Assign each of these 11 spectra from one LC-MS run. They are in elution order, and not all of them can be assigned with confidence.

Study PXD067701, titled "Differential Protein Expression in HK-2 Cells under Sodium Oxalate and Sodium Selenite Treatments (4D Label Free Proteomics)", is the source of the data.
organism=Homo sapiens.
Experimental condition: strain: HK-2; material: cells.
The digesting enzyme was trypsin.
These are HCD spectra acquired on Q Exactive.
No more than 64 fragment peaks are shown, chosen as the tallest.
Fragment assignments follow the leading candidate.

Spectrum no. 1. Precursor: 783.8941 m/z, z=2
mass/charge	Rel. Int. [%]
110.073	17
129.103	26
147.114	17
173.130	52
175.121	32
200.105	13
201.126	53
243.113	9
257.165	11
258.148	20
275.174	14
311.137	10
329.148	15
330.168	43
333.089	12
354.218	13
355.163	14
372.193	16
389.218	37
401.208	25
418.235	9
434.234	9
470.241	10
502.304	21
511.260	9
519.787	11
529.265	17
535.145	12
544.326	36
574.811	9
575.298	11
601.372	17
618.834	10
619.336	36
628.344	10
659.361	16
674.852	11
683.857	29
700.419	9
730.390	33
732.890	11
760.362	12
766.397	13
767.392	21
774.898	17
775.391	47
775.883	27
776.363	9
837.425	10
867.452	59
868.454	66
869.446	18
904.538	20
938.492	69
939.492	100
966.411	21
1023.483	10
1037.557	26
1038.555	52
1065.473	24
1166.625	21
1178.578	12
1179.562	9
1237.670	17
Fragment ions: {"147.11": "y1+ +K", "275.17": "y2+ +Q", "389.22": "y3+ +N", "502.30": "y4+ +I", "601.37": "y5+ +V", "904.54": "y8+ +GFV", "333.09": "b3+ +C(cam)GD", "535.15": "b5+ +SD", "966.41": "b9+", "1065.47": "b10+ +V", "1178.58": "b11+ +I", "129.10": "y1-H2O+", "257.17": "y2-H2O+", "258.15": "y2-NH3+", "372.19": "y3-NH3+"}
Possible peptides:
  C(cam)GDSDKGFVVINQK (almost certain, 99%)
Bonds covered: 8 of 13
Taxon: Homo sapiens

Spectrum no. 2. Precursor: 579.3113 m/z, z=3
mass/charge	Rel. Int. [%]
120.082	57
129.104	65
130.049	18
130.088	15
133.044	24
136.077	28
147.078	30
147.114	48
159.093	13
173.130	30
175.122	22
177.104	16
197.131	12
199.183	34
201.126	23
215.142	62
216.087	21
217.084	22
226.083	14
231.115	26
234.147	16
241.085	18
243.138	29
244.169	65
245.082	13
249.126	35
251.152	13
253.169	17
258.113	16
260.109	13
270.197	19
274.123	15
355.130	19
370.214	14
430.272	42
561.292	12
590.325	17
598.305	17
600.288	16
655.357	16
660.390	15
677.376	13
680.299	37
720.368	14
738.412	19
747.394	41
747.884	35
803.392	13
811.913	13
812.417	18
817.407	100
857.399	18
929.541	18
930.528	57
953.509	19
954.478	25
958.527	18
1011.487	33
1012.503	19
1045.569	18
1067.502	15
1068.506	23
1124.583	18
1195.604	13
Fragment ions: {"175.12": "y1+ +R", "720.37": "y7+", "817.41": "y8+ +P", "954.48": "y9+ +H", "1011.49": "y10+ +G", "1124.58": "y11+ +L", "1195.60": "y12+ +A", "598.31": "y12++", "747.39": "y16++", "811.91": "y17++ +E", "243.14": "b2+ +IE", "803.39": "y17-NH3++", "215.14": "a2+", "133.04": "C(cam) immonium", "812.42": "y17++ 13C"}
Possible peptides:
  IEGGAIALGHPLGASGC(cam)R (highly likely, 85%)
Bonds covered: 9 of 17
Taxon: Homo sapiens

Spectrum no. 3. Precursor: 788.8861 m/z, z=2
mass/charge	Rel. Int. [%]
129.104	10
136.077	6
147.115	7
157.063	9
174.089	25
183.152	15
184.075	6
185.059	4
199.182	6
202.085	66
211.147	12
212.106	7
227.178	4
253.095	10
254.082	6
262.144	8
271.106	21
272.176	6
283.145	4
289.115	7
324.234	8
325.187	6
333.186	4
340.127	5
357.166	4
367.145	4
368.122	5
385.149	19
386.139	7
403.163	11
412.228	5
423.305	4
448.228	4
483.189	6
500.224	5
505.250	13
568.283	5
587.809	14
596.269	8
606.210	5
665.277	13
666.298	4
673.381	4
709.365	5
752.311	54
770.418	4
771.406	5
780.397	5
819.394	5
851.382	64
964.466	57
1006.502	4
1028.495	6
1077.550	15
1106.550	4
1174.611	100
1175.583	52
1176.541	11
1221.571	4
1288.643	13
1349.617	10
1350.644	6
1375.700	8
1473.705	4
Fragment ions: {"147.12": "y1+ +K", "262.14": "y2+ +D", "448.23": "y3+ +W", "505.25": "y4+ +G", "665.28": "y5+ +C(cam)", "752.31": "y6+ +S", "851.38": "y7+ +V", "964.47": "y8+ +I", "1077.55": "y9+ +I", "1174.61": "y10+ +P", "587.81": "y10++", "1288.64": "y11+ +N", "1375.70": "y12+ +S", "202.09": "b2+ +NS", "289.12": "b3+ +S", "403.16": "b4+ +N", "500.22": "b5+ +P", "129.10": "y1-H2O+", "184.08": "b2-H2O+", "185.06": "b2-NH3+", "271.11": "b3-H2O+", "385.15": "b4-H2O+", "386.14": "b4-NH3+", "483.19": "b5-NH3+", "596.27": "b6-NH3+", "709.37": "b7-NH3+", "174.09": "a2+", "183.15": "int PI-CO", "199.18": "int II-CO", "211.15": "int PI", "212.11": "int NP", "227.18": "int II", "324.23": "int PII", "423.31": "int PIIV"}
Possible peptides:
  NSSNPIIVSC(cam)GWDK (almost certain, 99%)
Bonds covered: 12 of 13
Taxon: Homo sapiens

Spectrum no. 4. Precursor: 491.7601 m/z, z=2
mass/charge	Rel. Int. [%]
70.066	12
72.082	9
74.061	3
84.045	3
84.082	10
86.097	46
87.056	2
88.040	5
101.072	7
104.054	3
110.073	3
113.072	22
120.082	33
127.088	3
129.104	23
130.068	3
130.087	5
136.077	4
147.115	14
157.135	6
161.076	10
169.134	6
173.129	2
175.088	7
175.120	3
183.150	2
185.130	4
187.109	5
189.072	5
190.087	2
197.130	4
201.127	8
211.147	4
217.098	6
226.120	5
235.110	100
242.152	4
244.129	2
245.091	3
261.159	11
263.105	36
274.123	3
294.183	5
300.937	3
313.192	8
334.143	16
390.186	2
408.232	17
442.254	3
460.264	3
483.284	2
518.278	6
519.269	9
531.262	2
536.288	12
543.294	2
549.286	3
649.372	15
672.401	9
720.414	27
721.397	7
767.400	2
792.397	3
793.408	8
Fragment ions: {"147.12": "y1+ +K", "261.16": "y2+ +N", "408.23": "y3+ +F", "536.29": "y4+ +Q", "649.37": "y5+ +I", "720.41": "y6+ +A", "263.11": "b2+ +DF", "334.14": "b3+ +A", "129.10": "y1-H2O+", "130.09": "y1-NH3+", "244.13": "y2-NH3+", "518.28": "y4-H2O+", "519.27": "y4-NH3+", "245.09": "b2-H2O+", "88.04": "a1+", "235.11": "a2+", "157.14": "int AI-CO", "185.13": "int AI", "242.15": "int IQ", "313.19": "int AIQ", "460.26": "int FAIQ", "84.05": "Q-NH3 immonium", "84.08": "K-NH3 immonium", "86.10": "L/I immonium", "87.06": "N immonium", "101.07": "Q immonium", "120.08": "F immonium"}
Possible peptides:
  DFAIQFNK (almost certain, 99%)
Bonds covered: 6 of 7
Taxon: Homo sapiens

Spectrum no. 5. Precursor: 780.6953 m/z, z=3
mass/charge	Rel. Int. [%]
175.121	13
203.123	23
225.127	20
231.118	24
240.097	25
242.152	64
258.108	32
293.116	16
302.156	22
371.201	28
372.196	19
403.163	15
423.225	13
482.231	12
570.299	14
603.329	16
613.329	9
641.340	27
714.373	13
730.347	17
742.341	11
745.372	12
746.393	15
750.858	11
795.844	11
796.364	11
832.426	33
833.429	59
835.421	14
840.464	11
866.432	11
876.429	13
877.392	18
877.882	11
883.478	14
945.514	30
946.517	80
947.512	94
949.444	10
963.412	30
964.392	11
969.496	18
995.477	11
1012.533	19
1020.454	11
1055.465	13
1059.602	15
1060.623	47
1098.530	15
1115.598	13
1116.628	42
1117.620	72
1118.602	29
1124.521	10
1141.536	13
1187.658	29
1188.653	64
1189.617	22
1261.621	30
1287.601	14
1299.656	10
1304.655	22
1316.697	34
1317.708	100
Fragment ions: {"175.12": "y1+ +R", "603.33": "y6+", "876.43": "y8+ +C(cam)I", "730.35": "y14++", "795.84": "y15++ +M", "877.39": "y16++ +Y", "963.41": "y18++ +GD", "1055.47": "y20++ +AL", "231.12": "b2+ +VM", "302.16": "b3+ +A", "371.20": "y3-NH3+", "203.12": "a2+"}
Possible peptides:
  VMALGDYMGASC(cam)HAC(cam)IGGTNVR (highly likely, 90%)
Bonds covered: 9 of 21
Taxon: Homo sapiens

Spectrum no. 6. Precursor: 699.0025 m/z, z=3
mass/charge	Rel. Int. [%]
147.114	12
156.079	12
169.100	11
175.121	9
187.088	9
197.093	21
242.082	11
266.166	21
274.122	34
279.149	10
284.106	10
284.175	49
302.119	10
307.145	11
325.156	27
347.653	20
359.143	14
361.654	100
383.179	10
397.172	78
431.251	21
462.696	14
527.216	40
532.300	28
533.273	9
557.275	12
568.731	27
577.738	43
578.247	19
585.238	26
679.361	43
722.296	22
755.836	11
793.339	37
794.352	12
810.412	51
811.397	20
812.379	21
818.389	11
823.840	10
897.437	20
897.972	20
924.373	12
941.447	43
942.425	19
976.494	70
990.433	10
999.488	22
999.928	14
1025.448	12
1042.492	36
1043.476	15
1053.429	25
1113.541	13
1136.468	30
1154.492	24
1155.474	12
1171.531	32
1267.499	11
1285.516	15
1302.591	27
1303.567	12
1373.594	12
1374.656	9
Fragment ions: {"175.12": "y1+ +R", "976.49": "y8+", "1113.54": "y9+ +H", "557.28": "y9++", "812.38": "y13++", "897.44": "y15++ +GL", "302.12": "b2+ +DW", "284.11": "b2-H2O+", "274.12": "a2+"}
Possible peptides:
  DWGLAEFYHPAQEYNVR (more likely than not, 65%)

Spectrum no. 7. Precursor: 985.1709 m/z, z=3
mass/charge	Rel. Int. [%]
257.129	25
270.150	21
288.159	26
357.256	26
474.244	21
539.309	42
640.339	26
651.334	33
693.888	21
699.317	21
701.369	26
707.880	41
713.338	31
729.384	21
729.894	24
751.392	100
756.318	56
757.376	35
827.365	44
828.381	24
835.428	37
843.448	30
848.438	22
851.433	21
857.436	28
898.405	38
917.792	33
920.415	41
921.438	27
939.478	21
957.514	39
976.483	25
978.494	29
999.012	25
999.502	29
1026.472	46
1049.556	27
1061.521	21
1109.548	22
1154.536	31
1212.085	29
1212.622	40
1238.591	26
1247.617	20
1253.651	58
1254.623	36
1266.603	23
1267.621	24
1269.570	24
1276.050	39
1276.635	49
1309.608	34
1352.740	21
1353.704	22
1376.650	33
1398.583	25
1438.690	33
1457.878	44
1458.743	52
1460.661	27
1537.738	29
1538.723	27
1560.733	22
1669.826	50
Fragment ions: {"539.31": "y4+", "751.39": "y6+ +PN(deam)", "978.49": "y8+ +NL", "1049.56": "y9+ +A", "1253.65": "y11+ +GF", "1352.74": "y12+ +V", "1669.83": "y15+ +PGY", "835.43": "y15++", "999.01": "y18++ +PET", "257.13": "b2+ +QQ", "843.45": "b7+", "1438.69": "b13+", "713.34": "b6-NH3+", "939.48": "b8-H2O+", "1266.60": "b11-H2O+", "1267.62": "b11-NH3+", "701.37": "int PTQFIN"}
Possible peptides:
  QQPTQFINPETPGYVGFANLPN(deam)QVHR (highly likely, 85%)
Bonds covered: 11 of 25
Taxon: Homo sapiens

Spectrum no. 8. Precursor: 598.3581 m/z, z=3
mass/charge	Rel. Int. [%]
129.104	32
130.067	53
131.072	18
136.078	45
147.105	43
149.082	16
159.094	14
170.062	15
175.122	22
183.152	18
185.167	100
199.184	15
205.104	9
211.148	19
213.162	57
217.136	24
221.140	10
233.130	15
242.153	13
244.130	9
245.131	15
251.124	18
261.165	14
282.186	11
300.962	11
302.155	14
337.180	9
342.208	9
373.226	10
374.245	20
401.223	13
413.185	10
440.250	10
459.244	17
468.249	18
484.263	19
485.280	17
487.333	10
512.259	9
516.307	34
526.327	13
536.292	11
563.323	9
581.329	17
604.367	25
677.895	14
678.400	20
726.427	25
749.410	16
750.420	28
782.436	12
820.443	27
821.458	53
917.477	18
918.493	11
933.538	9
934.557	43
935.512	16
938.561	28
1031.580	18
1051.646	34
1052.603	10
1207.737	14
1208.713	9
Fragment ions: {"374.25": "y3+ +LNK", "487.33": "y4+ +I", "938.56": "y8+", "1051.65": "y9+ +I", "526.33": "y9++", "1207.74": "y11+ +GV", "604.37": "y11++", "677.90": "y12++ +F", "726.43": "y13++ +P", "213.16": "b2+ +LV", "342.21": "b3+ +E", "129.10": "y1-H2O+", "244.13": "y2-NH3+", "782.44": "y14-NH3++", "185.17": "a2+", "302.16": "int PFG", "401.22": "int PFGV", "678.40": "y12++ 13C"}
Possible peptides:
  LVEPFGVISNHLILNK (highly likely, 90%)
Bonds covered: 8 of 15
Taxon: Homo sapiens

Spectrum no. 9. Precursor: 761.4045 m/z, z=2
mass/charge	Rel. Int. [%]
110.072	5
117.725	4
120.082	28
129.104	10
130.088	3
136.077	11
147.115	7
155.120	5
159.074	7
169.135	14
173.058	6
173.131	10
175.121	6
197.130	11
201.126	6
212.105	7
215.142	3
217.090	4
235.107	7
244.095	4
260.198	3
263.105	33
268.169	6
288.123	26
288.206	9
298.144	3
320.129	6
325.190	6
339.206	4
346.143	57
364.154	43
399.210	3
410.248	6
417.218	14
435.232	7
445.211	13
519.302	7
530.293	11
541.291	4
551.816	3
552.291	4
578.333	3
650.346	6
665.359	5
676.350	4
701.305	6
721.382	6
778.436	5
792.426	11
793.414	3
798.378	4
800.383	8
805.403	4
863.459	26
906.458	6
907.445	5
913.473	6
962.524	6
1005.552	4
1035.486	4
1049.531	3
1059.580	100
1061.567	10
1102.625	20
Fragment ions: {"147.12": "y1+ +K", "260.20": "y2+ +L", "519.30": "y4+ +C(cam)V", "650.35": "y5+ +M", "721.38": "y6+ +A", "792.43": "y7+ +A", "863.46": "y8+ +A", "962.52": "y9+ +V", "1059.58": "y10+ +P", "530.29": "y10++", "263.11": "b2+ +FD", "364.15": "b3+ +T", "129.10": "y1-H2O+", "130.09": "y1-NH3+", "346.14": "b3-H2O+", "445.21": "b4-H2O+", "235.11": "a2+", "169.14": "int VP-CO", "173.13": "int TV-CO", "197.13": "int VP", "201.13": "int TV", "268.17": "int PVA", "339.21": "int PVAA", "120.08": "F immonium"}
Possible peptides:
  FDTVPVAAAMC(cam)VLK (almost certain, 99%)
Bonds covered: 11 of 13
Taxon: Homo sapiens

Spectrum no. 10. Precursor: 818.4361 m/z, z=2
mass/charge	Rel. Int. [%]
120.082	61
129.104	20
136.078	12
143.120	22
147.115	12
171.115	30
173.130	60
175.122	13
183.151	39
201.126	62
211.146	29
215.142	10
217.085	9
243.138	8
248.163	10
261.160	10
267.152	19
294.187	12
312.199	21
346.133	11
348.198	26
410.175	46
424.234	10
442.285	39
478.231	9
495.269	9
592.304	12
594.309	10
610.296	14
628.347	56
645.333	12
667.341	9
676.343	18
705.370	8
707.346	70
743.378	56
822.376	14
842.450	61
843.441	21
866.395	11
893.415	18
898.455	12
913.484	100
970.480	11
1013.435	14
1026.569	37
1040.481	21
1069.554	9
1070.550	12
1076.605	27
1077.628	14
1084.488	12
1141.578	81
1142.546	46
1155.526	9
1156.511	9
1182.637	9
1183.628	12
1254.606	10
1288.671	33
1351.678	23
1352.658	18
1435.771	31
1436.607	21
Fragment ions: {"175.12": "y1+ +R", "442.29": "y4+ +PLG", "628.35": "y6+ +GE", "743.38": "y7+ +D", "842.45": "y8+ +V", "913.48": "y9+ +A", "1026.57": "y10+ +I", "1141.58": "y11+ +D", "1288.67": "y12+ +F", "201.13": "b2+ +TV", "348.20": "b3+ +F", "495.27": "b4+ +F", "610.30": "b5+ +D", "705.37": "b6-H2O+", "173.13": "a2+", "143.12": "int AV-CO", "171.12": "int AV", "183.15": "int PL-CO", "211.15": "int PL", "410.18": "int FFD", "120.08": "F immonium"}
Possible peptides:
  TVFFDIAVDGEPLGR (almost certain, 99%)
Bonds covered: 10 of 14
Taxon: Homo sapiens

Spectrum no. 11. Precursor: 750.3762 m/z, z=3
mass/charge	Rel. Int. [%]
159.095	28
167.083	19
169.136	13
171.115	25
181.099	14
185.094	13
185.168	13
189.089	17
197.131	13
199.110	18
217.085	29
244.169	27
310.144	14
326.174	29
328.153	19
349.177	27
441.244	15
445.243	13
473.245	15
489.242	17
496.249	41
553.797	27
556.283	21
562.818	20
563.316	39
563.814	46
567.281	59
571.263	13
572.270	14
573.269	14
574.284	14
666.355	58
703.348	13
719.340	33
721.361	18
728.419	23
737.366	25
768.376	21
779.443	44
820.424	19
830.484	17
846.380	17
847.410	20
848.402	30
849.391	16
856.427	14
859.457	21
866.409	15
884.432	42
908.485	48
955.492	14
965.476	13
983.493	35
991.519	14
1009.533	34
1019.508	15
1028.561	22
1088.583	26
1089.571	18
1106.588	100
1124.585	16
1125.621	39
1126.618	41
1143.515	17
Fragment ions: {"349.18": "y3+ +SDK", "496.25": "y4+ +F", "567.28": "y5+ +A", "666.36": "y6+ +V", "779.44": "y7+ +I", "908.49": "y8+ +E", "1009.53": "y9+ +T", "1106.59": "y10+ +P", "553.80": "y10++", "489.24": "b4+", "737.37": "b6+ +FT", "884.43": "b7+ +F", "983.49": "b8+ +V", "991.52": "y9-H2O+", "1088.58": "y10-H2O+", "1089.57": "y10-NH3+", "171.12": "int VA", "181.10": "int PT-H2O", "199.11": "int PT", "310.14": "int PTE-H2O", "326.17": "int PLD", "328.15": "int PTE", "473.25": "int PLDF", "721.36": "int PLDFTF"}
Possible peptides:
  YPLDFTFVC(cam)PTEIVAFSDK (almost certain, 99%)
Bonds covered: 12 of 18
Taxon: Homo sapiens